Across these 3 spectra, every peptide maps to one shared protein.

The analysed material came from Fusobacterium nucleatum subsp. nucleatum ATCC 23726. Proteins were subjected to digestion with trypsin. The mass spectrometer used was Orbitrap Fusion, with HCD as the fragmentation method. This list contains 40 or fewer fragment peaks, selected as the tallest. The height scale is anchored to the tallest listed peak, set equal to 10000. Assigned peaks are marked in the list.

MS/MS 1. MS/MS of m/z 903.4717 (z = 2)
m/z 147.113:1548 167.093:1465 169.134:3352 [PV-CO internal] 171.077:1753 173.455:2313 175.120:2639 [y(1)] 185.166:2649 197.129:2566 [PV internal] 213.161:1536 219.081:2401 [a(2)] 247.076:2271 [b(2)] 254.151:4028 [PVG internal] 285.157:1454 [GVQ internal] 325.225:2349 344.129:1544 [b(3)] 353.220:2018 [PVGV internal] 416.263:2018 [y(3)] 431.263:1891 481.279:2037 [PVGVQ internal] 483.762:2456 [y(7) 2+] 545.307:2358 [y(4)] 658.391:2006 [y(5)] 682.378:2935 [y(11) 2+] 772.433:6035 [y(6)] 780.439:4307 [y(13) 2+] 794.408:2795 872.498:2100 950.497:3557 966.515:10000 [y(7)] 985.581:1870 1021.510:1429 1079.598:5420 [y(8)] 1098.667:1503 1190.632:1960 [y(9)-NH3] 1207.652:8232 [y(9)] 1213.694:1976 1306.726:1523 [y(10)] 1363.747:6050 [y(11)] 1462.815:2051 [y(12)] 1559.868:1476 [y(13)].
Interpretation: DMPVGVQIH(+57.02)NIELQR (prob. 90%)

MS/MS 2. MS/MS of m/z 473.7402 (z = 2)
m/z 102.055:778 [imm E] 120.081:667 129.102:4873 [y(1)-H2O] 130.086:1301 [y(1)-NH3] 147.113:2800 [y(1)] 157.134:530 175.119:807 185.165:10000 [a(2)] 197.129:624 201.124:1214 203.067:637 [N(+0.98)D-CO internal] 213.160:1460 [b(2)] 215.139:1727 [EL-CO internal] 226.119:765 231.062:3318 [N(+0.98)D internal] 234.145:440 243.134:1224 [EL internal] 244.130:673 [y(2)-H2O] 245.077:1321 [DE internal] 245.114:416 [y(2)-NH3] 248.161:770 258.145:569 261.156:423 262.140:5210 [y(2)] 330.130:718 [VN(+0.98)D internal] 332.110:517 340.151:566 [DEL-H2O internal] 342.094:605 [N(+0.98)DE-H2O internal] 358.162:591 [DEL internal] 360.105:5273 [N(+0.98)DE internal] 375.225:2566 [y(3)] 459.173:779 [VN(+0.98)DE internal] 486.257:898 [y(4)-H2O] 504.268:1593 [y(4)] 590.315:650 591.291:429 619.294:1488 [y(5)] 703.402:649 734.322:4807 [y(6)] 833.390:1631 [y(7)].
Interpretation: LVN(+0.98)DELDK (prob. 99%)

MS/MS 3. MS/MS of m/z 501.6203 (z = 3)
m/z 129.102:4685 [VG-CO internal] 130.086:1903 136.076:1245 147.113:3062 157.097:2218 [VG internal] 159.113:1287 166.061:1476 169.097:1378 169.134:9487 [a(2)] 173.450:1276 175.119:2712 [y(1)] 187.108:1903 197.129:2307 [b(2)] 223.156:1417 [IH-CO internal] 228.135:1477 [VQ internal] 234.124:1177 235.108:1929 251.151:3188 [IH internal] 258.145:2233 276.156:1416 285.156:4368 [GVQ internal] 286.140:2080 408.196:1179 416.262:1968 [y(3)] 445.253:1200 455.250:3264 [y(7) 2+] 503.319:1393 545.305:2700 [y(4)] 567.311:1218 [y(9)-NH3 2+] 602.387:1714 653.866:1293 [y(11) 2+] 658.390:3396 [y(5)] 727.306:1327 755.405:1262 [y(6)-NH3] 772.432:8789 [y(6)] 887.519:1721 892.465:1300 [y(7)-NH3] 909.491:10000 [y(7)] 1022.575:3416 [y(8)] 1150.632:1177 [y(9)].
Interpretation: PVGVQIHNIELQR (prob. 99%)

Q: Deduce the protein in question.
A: Large ribosomal subunit protein uL2 (rplB, Q8RIF8).

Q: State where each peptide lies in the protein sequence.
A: LVNDELDK (19-26), DMPVGVQIHNIELQR (134-148), PVGVQIHNIELQR (136-148).

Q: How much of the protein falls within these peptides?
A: The sequence coverage is 23 of 276 residues, equal to 8%.